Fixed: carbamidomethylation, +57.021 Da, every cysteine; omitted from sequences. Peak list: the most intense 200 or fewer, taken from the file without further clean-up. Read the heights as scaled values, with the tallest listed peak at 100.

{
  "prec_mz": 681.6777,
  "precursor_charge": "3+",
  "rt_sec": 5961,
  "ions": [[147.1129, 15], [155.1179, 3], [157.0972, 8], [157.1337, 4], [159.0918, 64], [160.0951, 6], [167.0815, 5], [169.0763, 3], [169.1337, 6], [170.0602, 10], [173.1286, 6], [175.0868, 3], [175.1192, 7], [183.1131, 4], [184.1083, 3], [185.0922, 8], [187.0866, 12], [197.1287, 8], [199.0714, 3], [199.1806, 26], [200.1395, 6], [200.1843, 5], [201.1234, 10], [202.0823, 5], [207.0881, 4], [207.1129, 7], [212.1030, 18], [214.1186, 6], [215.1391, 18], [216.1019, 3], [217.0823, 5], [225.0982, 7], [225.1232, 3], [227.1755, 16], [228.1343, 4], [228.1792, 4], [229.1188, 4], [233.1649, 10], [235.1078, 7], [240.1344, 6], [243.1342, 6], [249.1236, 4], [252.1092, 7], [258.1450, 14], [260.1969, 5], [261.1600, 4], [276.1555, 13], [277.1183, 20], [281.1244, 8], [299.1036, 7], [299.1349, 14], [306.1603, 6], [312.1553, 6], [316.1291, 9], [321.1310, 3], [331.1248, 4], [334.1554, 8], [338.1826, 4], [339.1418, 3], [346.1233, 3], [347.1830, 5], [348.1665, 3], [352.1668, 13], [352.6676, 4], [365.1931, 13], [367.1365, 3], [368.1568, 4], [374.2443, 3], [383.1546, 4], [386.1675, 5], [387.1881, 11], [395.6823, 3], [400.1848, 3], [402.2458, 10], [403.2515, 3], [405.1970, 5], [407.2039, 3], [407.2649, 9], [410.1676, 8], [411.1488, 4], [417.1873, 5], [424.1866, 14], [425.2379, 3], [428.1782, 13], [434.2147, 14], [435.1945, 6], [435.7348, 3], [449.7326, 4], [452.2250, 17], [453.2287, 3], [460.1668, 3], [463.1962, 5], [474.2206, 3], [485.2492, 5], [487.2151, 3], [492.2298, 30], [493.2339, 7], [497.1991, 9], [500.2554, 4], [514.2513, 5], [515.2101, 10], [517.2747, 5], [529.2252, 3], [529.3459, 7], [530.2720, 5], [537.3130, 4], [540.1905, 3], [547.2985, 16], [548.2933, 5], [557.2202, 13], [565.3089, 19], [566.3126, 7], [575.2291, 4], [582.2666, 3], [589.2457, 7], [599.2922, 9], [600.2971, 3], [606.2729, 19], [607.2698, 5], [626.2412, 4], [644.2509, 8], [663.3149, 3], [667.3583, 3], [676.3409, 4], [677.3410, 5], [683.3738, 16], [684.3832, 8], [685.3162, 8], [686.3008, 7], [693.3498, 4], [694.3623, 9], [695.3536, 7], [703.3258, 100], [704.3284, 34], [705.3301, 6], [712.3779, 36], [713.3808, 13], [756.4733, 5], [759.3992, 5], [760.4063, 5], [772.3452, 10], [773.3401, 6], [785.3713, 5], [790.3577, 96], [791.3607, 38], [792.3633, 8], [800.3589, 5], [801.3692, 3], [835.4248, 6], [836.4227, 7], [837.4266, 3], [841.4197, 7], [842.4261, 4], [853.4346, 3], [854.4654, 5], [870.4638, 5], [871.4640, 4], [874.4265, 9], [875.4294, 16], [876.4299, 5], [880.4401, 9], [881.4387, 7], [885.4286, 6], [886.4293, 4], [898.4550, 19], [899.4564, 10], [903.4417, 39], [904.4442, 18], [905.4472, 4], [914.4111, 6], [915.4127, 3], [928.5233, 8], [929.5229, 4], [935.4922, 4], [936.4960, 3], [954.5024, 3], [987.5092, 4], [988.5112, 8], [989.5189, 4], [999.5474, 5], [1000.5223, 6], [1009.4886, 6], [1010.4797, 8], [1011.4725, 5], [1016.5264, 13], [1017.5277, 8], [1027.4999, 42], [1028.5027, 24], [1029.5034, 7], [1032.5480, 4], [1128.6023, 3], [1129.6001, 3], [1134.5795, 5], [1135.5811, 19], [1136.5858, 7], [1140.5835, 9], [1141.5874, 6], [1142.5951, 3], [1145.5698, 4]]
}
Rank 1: LNHSLFWELLSPNSEEK
Confidence: 99%
PTMs: none; Chemical formula: C93H139N23O29; Calculated mass: 2042.0109 Da; Mass error: +0.2 ppm; Matched intensity: 71%; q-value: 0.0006; Protein: Superoxide dismutase [Mn/Fe] 1 (sodA, P0A0J1); Protein's organism: Staphylococcus aureus; Precursor neutral mass: 2042.011 Da; Cleavage: one end was not made by the enzyme
Peaks accounted for: y6 703.3258, y7 790.3577, imm W 159.0918, b8 1027.4999, y8 903.4417, y7 isotope 791.3607, b6 712.3779, y6 isotope 704.3284, y4 492.2298, int(LL-CO) 199.1806, b8 isotope 1028.5027, y5 606.2729, b7 898.4550, b5 565.3089, int(PN) 212.1030, y8 isotope 904.4442, int(EL-CO) 215.1391, b4 452.2250, b15-H2O++ 875.4294, b5-H2O 547.2985, int(LL) 227.1755, y1 147.1129, int(SPN) 299.1349, b4-H2O 434.2147, y2-H2O 258.1450, y9 1016.5264, y6++ 352.1668, b6 isotope 713.3808, b3 365.1931, int(PNSE) 428.1782, y2 276.1555, int(PNSEE) 557.2202, y3-H2O 387.1881, y7-H2O 772.3452, int(SL) 201.1234, b7 isotope 899.4564, int(LF-CO) 233.1649, b9 1140.5835, b7-H2O 880.4401, int(WE) 316.1291, b6-H2O 694.3623, int(FW) 334.1554, int(SPN-H2O) 281.1244, y6-H2O 685.3162, int(SP-CO) 157.0972, y7 2nd isotope 792.3633, b8-NH3 1010.4797, int(SP) 185.0922, a6 684.3832, y9 isotope 1017.5277, int(HS) 225.0982, y4 isotope 493.2339, int(NH) 252.1092, y5-NH3 589.2457, b6-NH3 695.3536, y6-NH3 686.3008, b8 2nd isotope 1029.5034, b7-H2O isotope 881.4387, b5 isotope 566.3126, y8-H2O 885.4286, b9 isotope 1141.5874, imm W isotope 160.0951, b4-NH3 435.1945, y6 2nd isotope 705.3301, a2 200.1395, int(SL-CO) 173.1286, int(FW-CO) 306.1603, int(EL) 243.1342, b8-H2O 1009.4886, int(SE) 217.0823, int(NS) 202.0823, y3 405.1970, int(SP-H2O) 167.0815, int(SPNS) 386.1675, a7 870.4638, int(LL-CO) isotope 200.1843, b8++ 514.2513, b3-H2O 347.1830, int(FWE) 463.1962, int(HSLF) 485.2492, a5 537.3130, int(LF) 261.1600, int(HS-H2O) 207.0881, y8-H2O isotope 886.4293, y9-NH3++ 500.2554, y6++ isotope 352.6676, int(NSE) 331.1248, b2 228.1343, y10 1145.5698, b7++ 449.7326, a7 isotope 871.4640, y8 2nd isotope 905.4472, int(LL) isotope 228.1792, int(HSL) 338.1826, int(SL-H2O) 183.1131, int(NHS) 339.1418, int(SEE) 346.1233, y4-H2O 474.2206, int(EL-H2O) 225.1232, b4 isotope 453.2287, int(SE-H2O) 199.0714, b3-NH3 348.1665, int(PN-CO) 184.1083, y7++ 395.6823, int(NHS-H2O) 321.1310, b9 2nd isotope 1142.5951, int(NSEE) 460.1668

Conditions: This sample is of Staphylococcus aureus origin. The sample: strain: SA191REV (sequence type 239); material: cells; medium: LB. Digestion was done with trypsin. What were the spectra measured on? Q Exactive HF.